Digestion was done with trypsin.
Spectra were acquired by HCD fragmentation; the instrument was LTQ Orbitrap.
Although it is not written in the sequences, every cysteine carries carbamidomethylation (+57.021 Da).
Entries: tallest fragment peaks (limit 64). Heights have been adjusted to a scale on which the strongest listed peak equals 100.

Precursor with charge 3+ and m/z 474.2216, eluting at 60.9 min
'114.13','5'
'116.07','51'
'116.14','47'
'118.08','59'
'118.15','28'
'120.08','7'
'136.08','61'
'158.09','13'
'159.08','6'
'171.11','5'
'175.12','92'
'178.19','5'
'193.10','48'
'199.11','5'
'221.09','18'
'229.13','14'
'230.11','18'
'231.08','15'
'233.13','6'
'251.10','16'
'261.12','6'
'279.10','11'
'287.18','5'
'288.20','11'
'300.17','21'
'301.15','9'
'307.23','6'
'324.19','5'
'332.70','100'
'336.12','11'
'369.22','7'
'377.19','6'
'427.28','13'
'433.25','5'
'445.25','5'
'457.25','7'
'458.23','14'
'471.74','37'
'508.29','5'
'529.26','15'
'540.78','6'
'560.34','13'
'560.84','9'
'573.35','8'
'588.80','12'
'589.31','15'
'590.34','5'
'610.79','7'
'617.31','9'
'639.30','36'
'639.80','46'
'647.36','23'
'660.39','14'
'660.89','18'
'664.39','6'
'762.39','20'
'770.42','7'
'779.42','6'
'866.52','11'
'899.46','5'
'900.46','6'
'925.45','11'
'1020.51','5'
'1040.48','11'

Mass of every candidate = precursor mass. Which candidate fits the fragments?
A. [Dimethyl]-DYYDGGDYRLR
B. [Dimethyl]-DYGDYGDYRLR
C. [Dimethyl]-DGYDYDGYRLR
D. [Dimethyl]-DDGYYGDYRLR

[Dimethyl]-DGYDYDGYRLR, labeled C.

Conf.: very likely
Peak labels:
m/z 116.07: a1
m/z 136.08: immonium Y
m/z 158.09: y1-NH3
m/z 175.12: y1
m/z 193.10: int. GY-CO
m/z 221.09: int. GY
m/z 251.10: int. YD-CO
m/z 279.10: int. YD
m/z 288.20: y2
m/z 324.19: y5-NH3(2+)
m/z 332.70: y5(2+)
m/z 336.12: int. GYD
m/z 377.19: int. GYR
m/z 427.28: y3-NH3
m/z 471.74: y7(2+)
m/z 529.26: y8(2+)
m/z 590.34: y4-NH3
m/z 610.79: y9(2+)
m/z 639.30: y10(2+)
m/z 639.80: y10(2+) 13C
m/z 647.36: y5-NH3
m/z 664.39: y5
m/z 762.39: y6-NH3
m/z 779.42: y6
m/z 925.45: y7-NH3
m/z 1040.48: y8-NH3